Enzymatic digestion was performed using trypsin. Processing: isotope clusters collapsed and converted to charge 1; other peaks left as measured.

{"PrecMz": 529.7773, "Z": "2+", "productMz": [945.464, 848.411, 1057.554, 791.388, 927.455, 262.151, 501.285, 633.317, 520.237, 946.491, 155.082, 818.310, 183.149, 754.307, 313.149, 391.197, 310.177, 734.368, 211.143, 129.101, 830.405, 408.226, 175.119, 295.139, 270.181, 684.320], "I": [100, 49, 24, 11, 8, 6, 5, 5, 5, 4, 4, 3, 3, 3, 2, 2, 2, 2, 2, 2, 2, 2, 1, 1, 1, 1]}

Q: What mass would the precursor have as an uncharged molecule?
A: It is 1057.540 Da, since (m/z − 1.00728) × 2 gives that value.

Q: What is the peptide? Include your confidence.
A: IPGGTIEESR
Match confidence: 99%

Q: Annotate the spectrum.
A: 155.082 internal PG, 175.119 y1, 183.149 a2, 211.143 b2, 262.151 y2, 313.149 internal PGGT, 391.197 y3, 408.226 b5-H2O, 520.237 y4, 633.317 y5, 734.368 y6, 791.388 y7, 830.405 y8-H2O, 848.411 y8, 927.455 y9-H2O, 945.464 y9

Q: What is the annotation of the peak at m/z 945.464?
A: The ion y9 accounts for m/z 945.464: the last 9 residues (PGGTIEESR), charge 1+.